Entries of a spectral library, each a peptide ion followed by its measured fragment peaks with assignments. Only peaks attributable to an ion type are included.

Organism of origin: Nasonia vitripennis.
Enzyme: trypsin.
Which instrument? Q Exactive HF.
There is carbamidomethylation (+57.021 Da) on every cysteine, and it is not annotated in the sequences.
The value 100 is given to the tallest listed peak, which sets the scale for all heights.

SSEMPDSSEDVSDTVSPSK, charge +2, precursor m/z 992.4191
{147.075, 4} = a2; {147.112, 4} = y1; {157.060, 11} = b2-H2O; {173.128, 18} = internal TV-CO
{175.071, 10} = b2; {183.112, 2} = internal TV-H2O; {185.091, 5} = internal SP; {201.122, 5} = internal TV
{213.086, 9} = internal PD; {233.095, 1} = internal EM-CO; {234.143, 3} = y2; {261.089, 4} = internal EM
{286.102, 59} = b3-H2O; {300.117, 5} = internal PDS; {304.113, 74} = b3; {313.185, 1} = y3-H2O
{331.196, 23} = y3; {348.121, 1} = internal SEM; {400.219, 1} = y4-H2O; {407.160, 2} = a4
{417.141, 5} = b4-H2O; {418.228, 27} = y4; {435.154, 11} = b4; {517.295, 4} = y5
{618.343, 10} = y6; {631.219, 10} = internal PDSSED; {733.375, 7} = y7; {766.344, 7} = y15-H2O++
{766.836, 5} = y15-NH3++; {775.345, 56} = y15++; {820.404, 25} = y8; {840.863, 14} = y16++
{919.469, 13} = y9; {1034.499, 13} = y10; {1163.535, 12} = y11; {1250.571, 16} = y12
{1337.604, 20} = y13; {1452.628, 10} = y14; {1531.671, 5} = y15-H2O; {1549.684, 100} = y15
{1680.725, 2} = y16; {1681.730, 4} = y16 isotope
Assignment confidence: near certain

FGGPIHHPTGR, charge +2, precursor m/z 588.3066
{86.097, 10} = imm(L/I); {110.072, 21} = imm(H); {120.080, 13} = imm(F); {175.118, 16} = y1
{205.096, 5} = b2; {262.115, 9} = b3; {275.123, 3} = internal HH; {333.183, 4} = y3
{352.682, 20} = y6++; {413.208, 3} = y4-NH3; {430.240, 100} = y4; {444.255, 14} = a5
{457.745, 13} = y8++; {472.252, 4} = b5; {486.261, 28} = y9++; {514.771, 24} = y10++
{567.298, 79} = y5; {581.317, 23} = a6; {609.315, 31} = b6; {704.357, 45} = y6
{718.379, 17} = a7; {746.371, 31} = b7; {817.435, 9} = y7
Assignment confidence: near certain

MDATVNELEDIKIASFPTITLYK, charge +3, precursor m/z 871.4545
{219.079, 34} = a2; {247.074, 100} = b2; {310.175, 36} = y2; {318.111, 39} = b3
{343.161, 15} = internal VNE; {401.149, 49} = b4-H2O; {419.159, 16} = b4; {500.215, 15} = b5-H2O
{524.305, 14} = y4; {835.502, 73} = y7; {926.534, 23} = y16++; {982.549, 14} = y8
{1039.563, 13} = y18-NH3++; {1048.076, 56} = y18++; {1069.594, 56} = y9; {1097.595, 16} = y19++
{1140.629, 82} = y10; {1148.139, 24} = y20++; {1241.152, 13} = y22++; {1253.720, 56} = y11
Assignment confidence: near certain

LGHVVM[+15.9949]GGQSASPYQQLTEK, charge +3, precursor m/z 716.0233
{159.076, 6} = internal SA; {185.092, 5} = internal SP; {233.128, 11} = internal PY-CO; {243.108, 5} = internal GGQ
{246.107, 5} = internal SAS; {258.143, 5} = y2-H2O; {261.122, 4} = internal PY; {308.171, 15} = b3
{377.199, 15} = y3; {407.237, 12} = b4; {448.225, 17} = b9++; {482.737, 28} = b10-H2O++
{491.740, 15} = b10++; {495.251, 6} = y8-NH3++; {503.762, 39} = y8++; {506.303, 12} = b5
{547.277, 14} = y9++; {618.332, 14} = y5; {630.319, 6} = internal PYQQL; {653.339, 18} = b6
{703.386, 4} = b8-CH4SO; {710.358, 6} = b7; {729.372, 6} = y6-NH3; {746.401, 19} = y6
{767.388, 19} = b8; {831.445, 14} = b9-CH4SO; {895.438, 22} = b9; {909.457, 22} = y7
{964.461, 5} = b10-H2O; {982.460, 5} = b10; {989.513, 4} = b11-CH4SO; {1006.517, 100} = y8
{1035.494, 5} = b11-H2O; {1053.501, 5} = b11; {1076.531, 6} = y9-NH3; {1093.553, 43} = y9
{1122.529, 6} = b12-H2O; {1123.532, 10} = b12-NH3; {1140.557, 12} = b12; {1146.587, 4} = y10-H2O
{1164.586, 13} = y10; {1173.592, 13} = b13-CH4SO; {1251.603, 13} = y11
Assignment confidence: near certain